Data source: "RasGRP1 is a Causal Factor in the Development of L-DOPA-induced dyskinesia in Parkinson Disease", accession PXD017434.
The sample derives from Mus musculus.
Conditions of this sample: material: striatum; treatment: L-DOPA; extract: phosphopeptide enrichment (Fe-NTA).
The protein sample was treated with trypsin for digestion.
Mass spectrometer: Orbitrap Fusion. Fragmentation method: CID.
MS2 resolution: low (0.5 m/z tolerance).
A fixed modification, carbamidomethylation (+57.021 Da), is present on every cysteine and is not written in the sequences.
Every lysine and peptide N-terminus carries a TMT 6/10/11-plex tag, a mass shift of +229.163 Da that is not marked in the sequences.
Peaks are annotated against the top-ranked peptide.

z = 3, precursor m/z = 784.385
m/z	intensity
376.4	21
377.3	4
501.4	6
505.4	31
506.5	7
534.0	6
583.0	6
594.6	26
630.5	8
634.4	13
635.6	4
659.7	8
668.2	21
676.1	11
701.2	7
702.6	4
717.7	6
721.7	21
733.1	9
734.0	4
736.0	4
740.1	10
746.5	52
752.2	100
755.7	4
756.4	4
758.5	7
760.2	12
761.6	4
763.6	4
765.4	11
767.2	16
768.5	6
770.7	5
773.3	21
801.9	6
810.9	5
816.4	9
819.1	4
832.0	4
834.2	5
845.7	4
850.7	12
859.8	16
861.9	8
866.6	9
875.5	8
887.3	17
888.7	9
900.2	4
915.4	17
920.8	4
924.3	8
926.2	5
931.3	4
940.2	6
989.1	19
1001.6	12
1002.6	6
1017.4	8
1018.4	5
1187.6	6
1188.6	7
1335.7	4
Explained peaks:
376.4	y1 +K
505.4	y2 +E
634.4	y3 +E
1017.4	y6 +S[+79.9663]ES
676.1	y8++ +WF
733.1	y9++ +N
926.2	y13++
630.5	b4
887.3	b7 +SGL
1001.6	b8 +N
1187.6	b9 +W
594.6	b9++
668.2	b10++ +F
859.8	b13++ +S[+79.9663]ES
534.0	y7-H3PO4++
756.4	b6-H2O
702.6	b11-H3PO4++
767.2	b12-H3PO4++
746.5	a6
850.7	b13-H2O++ or y5
752.2	precursor-H3PO4+++
377.3	y1 iso1
506.5	y2 iso1
635.6	y3 iso1
1002.6	b8 iso1
1018.4	y6 iso1
Possible identities:
#1 SLAESGLNWFS[+79.9663]ESEEK | 0.90
Molecular formula: C95[13C]8H158N21[15N]2O37P; Calculated monoisotopic mass: 2350.1136 Da; Source protein: Neuron navigator 1 (Nav1, Q8CH77); Protein positions: 467-482; Species: Mus musculus; Measured neutral mass: 2350.133 Da; Residues whose order the peaks leave open: S1-A3, S5-L7, S11-S13